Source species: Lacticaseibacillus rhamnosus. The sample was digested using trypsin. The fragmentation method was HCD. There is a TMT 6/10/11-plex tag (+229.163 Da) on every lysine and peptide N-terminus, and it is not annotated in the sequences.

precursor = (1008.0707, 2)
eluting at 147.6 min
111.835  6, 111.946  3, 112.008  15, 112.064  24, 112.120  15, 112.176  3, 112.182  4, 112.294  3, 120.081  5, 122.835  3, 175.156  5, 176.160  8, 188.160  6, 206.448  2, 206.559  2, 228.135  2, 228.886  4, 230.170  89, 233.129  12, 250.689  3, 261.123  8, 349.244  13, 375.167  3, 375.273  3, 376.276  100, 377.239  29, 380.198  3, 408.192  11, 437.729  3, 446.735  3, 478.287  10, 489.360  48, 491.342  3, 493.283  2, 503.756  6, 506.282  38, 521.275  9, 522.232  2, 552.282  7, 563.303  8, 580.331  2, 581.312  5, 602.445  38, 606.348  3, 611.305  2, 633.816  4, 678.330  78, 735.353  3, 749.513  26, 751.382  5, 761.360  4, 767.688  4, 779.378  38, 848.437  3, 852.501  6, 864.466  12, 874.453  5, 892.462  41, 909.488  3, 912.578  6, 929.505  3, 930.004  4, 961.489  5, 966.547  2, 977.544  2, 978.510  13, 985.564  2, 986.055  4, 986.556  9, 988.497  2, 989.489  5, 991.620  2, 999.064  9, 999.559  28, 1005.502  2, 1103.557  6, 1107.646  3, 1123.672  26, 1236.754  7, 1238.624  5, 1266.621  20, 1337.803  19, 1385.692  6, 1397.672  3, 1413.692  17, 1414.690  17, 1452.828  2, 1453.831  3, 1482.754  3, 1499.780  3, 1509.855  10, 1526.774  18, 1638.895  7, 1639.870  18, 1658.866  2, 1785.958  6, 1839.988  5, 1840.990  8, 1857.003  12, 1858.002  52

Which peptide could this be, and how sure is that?
FEGDTLNPYFLIK
Estimated confidence: 0.99
Also possible: nothing close

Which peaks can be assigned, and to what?
y_1 376.276
tag ion 230.170
b_4 678.330
y_2 489.360
b_6 892.462
y_3 602.445
b_2 506.282
b_5 779.378
b_1 377.239
parent-NH3++ 999.559
y_7 1123.672
y_4 749.513
b_9 1266.621
y_9 1337.803
b_11 1526.774
b_12 1639.870
b_10 13C 1414.690
b_10 1413.692
a_1 349.244
a_6 864.466
internal PY-CO 233.129
internal PYF 408.192
y_11 1509.855
a_2 478.287
internal PYFL 521.275
parent-H2O++ 999.064
internal PY 261.123
b_3 563.303
y_8 1236.754
y_12 1638.895
y_5 912.578
b_8 1103.557
a_10 1385.692
a_9 1238.624
b_6-H2O 874.453
immonium F 120.081
a_5 751.382
b_5-H2O 761.360
internal NPY 375.167
y_10 13C 1453.831
internal LN 228.135
b_7-H2O 988.497
internal NPYF 522.232
y_10 1452.828

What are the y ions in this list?
y1, y2, y3, y4, y5, y7, y8, y9, y10, y11 and y12.